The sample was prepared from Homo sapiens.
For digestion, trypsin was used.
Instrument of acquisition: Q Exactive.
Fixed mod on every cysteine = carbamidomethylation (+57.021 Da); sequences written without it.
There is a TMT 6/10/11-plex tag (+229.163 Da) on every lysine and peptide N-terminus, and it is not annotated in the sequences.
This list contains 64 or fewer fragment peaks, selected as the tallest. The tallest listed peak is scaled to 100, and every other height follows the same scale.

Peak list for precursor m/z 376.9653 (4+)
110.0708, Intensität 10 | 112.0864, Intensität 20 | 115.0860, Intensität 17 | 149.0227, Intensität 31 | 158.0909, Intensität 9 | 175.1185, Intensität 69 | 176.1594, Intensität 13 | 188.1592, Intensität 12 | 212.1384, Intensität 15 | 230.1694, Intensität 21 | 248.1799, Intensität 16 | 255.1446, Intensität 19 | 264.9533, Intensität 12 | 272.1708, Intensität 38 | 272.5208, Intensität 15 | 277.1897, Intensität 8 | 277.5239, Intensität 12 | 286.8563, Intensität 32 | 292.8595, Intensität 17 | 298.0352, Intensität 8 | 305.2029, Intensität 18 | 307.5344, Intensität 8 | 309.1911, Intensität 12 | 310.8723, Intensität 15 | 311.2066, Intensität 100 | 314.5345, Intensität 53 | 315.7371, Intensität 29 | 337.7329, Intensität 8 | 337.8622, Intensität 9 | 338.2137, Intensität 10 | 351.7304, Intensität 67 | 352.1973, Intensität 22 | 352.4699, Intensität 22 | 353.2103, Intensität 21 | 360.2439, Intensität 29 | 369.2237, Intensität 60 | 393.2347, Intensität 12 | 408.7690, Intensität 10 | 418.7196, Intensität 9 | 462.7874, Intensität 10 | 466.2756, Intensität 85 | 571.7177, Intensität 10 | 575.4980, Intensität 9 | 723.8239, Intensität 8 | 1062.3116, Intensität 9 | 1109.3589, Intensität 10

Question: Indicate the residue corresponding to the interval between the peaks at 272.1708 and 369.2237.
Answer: gap=97.0529; residue=proline (P); residue mass=97.0528

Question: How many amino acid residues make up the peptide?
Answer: 8 amino acid residues.

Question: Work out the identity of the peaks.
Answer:
175.12 → y1
272.17 → y2
369.22 → y3
466.28 → y4
351.73 → b2^2
286.86 → b3^3
158.09 → y1-NH3
255.14 → y2-NH3
352.20 → y3-NH3
353.21 → y6-H3PO4^2
352.47 → prec-H3PO4^4
112.09 → Imm-R-NH3
230.17 → whole tag

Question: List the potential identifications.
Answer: KDRT[Phospho]PPPR, secure, 99%

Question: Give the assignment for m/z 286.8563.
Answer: Peak m/z 286.8563 -> b3^3: the first 3 residues (KDR), charge 3+.

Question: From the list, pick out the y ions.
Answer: y1, y2, y3 and y4.

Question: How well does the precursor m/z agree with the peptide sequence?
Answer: A theoretical m/z of 376.9655 puts the error at -0.5 ppm.